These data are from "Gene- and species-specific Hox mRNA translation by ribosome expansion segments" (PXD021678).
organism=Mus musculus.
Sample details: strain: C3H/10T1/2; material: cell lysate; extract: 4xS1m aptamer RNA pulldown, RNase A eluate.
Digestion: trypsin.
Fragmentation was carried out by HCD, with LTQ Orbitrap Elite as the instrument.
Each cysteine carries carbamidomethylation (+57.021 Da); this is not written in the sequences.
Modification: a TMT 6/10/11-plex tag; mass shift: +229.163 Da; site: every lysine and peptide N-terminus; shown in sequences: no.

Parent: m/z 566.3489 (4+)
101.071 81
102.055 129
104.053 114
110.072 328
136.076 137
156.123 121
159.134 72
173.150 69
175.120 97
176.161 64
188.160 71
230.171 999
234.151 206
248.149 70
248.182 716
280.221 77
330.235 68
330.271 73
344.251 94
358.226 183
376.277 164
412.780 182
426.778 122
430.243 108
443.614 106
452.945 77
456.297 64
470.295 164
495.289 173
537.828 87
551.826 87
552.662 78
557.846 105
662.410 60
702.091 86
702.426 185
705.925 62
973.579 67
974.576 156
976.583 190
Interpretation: KQHSYIEQGKK (prob. 0.90)
Molecular formula: C91[13C]16H176N22[15N]4O26 | Mass error: -0.1 ppm | Matched intensity: 38% | Cleavages seen: 4 of 10 | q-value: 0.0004 | Species: Mus musculus | Neutral mass: 2261.366 Da | Order taken from the database: K1-H3, I6-K10
Peak identities:
101.071 81 Imm-Q
102.055 129 Imm-E
104.053 114 ?
110.072 328 Imm-H
136.076 137 Imm-Y
156.123 121 ?
159.134 72 ?
173.150 69 ?
175.120 97 ?
176.161 64 ?
188.160 71 ?
230.171 999 whole tag
234.151 206 ?
248.149 70 ?
248.182 716 ?
280.221 77 ?
330.235 68 ?
330.271 73 ?
344.251 94 ?
358.226 183 ?
376.277 164 y1
412.780 182 ?
426.778 122 b3(2+)
430.243 108 ?
443.614 106 ?
452.945 77 ?
456.297 64 ?
470.295 164 b4(2+)
495.289 173 ?
537.828 87 ?
551.826 87 b5(2+)
552.662 78 ?
557.846 105 ?
662.410 60 y7(2+)
702.091 86 ?
702.426 185 ?
705.925 62 y8(2+)
973.579 67 ?
974.576 156 ?
976.583 190 ?